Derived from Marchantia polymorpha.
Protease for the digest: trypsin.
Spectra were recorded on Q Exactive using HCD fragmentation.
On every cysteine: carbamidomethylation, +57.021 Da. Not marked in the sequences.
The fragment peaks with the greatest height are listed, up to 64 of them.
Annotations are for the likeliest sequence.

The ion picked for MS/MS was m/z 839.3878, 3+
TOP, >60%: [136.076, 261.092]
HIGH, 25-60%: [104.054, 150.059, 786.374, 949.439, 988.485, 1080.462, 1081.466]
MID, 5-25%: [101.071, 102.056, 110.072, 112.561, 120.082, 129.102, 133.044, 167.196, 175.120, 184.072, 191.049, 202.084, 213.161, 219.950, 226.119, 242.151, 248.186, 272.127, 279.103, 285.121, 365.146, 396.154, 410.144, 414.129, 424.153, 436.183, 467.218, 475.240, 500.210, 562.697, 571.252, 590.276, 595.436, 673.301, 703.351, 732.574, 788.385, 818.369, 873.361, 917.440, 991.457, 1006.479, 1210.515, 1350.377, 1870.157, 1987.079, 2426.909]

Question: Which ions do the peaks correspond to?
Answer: immonium Q 101.071 | immonium E 102.056 | immonium H 110.072 | immonium Y 136.076 | y1+ 175.120 | b2-H2O+ 184.072 | b2+ 202.084 | b3+ 365.146 | b4+ 436.183 | y3+ 475.240 | y4+ 590.276 | y5+ 703.351 | y6+ 818.369 | y7+ 917.440 | y8+ 988.485 | y17++ 991.457 | b10-H2O+ 1081.466

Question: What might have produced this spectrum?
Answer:
- NSYAVPHNESSDQVAVDIDYHR [0.99]

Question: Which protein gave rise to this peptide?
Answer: Eukaryotic translation initiation factor 3 subunit F (AXG93_3719s1290, A0A176VM70), residues 61 to 82.

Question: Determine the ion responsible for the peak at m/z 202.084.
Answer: What appears at m/z 202.084 is b2+, namely the first 2 residues (NS), charge 1+.

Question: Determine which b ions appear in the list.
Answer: b2, b3 and b4.